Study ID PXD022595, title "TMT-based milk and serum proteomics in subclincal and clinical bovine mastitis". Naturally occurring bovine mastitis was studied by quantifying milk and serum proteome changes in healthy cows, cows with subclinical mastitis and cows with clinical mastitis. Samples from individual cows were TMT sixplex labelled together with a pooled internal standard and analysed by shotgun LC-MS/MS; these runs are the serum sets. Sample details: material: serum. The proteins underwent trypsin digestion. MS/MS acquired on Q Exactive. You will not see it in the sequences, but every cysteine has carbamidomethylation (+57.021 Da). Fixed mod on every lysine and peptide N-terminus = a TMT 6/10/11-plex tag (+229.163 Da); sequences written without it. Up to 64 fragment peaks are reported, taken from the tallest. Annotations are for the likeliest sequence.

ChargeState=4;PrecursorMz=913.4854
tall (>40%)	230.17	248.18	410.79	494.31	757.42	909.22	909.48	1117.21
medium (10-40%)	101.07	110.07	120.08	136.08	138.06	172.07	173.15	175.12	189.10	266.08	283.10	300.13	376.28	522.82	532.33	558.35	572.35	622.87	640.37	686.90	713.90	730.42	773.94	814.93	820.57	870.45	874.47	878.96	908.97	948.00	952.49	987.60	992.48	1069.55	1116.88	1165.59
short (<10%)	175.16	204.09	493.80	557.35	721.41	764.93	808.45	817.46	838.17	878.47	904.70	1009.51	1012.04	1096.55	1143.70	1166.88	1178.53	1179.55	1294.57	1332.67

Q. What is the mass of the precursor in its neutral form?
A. 3649.912 Da. Working: subtract the proton mass 1.00728 from the m/z, then multiply by 4.

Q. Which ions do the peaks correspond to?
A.
| m/z | ion |
|---|---|
| 230.17 | tag ion |
| 494.31 | b4 2+ |
| 757.42 | y9 2+ |
| 410.79 | y3 2+ |
| 909.48 | prec-NH3 4+ isotope |
| 909.22 | prec-NH3 4+ |
| 814.93 | y10 2+ |
| 101.07 | imm. Q |
| 120.08 | imm. F |
| 532.33 | y5 2+ |
| 376.28 | y1 |
| 572.35 | b6 2+ |
| 874.47 | b12 2+ |
| 686.90 | b8 2+ |
| 730.42 | b9 2+ |
| 622.87 | b7 2+ |
| 870.45 | y11-NH3 2+ |
| 987.60 | b4 |
| 908.97 | prec-H2O 4+ |
| 522.82 | b5 2+ |
| 820.57 | y3 |
| 878.96 | y11 2+ |
| 952.49 | y12 2+ |
| 1069.55 | b15 2+ |
| 948.00 | b13 2+ |
| 640.37 | y7 2+ |
| 773.94 | b10 2+ |
| 713.90 | y8 2+ |
| 808.45 | b11-H2O 2+ |
| 817.46 | b11 2+ |
| 1096.55 | y15 2+ |
| 1012.04 | b14 2+ |
| 1143.70 | b6 |
| 721.41 | b9-H2O 2+ |
| 1332.67 | y20 2+ |
| 1009.51 | y13 2+ |
| 764.93 | b10-H2O 2+ |

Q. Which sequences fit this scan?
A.
* WKVDGVTQSSSNFQN(+0.98)SFTDQDSKK	98%

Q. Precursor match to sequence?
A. Taking 913.4832 as the calculated m/z, the error equals +2.4 ppm.

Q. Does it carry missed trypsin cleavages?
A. 2, after K2 and K23.

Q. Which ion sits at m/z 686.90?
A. The signal at m/z 686.90 corresponds to b8 2+, namely the first 8 residues (WKVDGVTQ), charge 2+.

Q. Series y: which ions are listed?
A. y1, y3, y5, y7, y8, y9, y10, y11, y12, y13, y15 and y20.